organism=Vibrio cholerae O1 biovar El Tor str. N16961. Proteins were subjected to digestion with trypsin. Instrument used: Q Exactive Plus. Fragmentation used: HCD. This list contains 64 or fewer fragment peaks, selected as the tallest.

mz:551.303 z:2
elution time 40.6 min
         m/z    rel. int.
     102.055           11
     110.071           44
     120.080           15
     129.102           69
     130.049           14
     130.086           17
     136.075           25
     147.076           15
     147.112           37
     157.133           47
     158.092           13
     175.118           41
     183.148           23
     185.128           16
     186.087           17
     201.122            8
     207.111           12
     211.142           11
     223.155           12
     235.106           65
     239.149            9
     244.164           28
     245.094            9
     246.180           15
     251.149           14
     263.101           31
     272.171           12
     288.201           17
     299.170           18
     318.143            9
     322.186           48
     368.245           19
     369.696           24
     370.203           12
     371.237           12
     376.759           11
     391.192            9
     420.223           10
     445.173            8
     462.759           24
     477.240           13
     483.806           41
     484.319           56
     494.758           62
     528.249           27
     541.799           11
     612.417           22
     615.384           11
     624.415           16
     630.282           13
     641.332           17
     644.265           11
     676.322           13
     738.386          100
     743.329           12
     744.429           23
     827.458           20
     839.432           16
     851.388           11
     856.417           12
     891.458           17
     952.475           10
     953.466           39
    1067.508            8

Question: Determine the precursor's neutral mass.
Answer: Using (m/z − 1.00728) × 2, the mass is 1100.591 Da.

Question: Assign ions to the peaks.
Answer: y1 = 147.112, y2 = 246.180, y6 = 615.384, y7 = 744.429, y8 = 891.458, y9^2 = 494.758, b2 = 211.142, b8 = 856.417, y1-H2O = 129.102, y1-NH3 = 130.086, y8-CH4SO = 827.458, y9-CH4SO^2 = 462.759, a2 = 183.148, immonium E = 102.055

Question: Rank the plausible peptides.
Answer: LPM[Oxidation]EAQAVVK (almost certain, 99%)

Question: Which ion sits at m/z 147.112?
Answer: The signal at m/z 147.112 corresponds to y1, namely the last residue (K), charge 1+.

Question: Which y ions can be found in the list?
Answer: y1, y2, y6, y7, y8 and y9.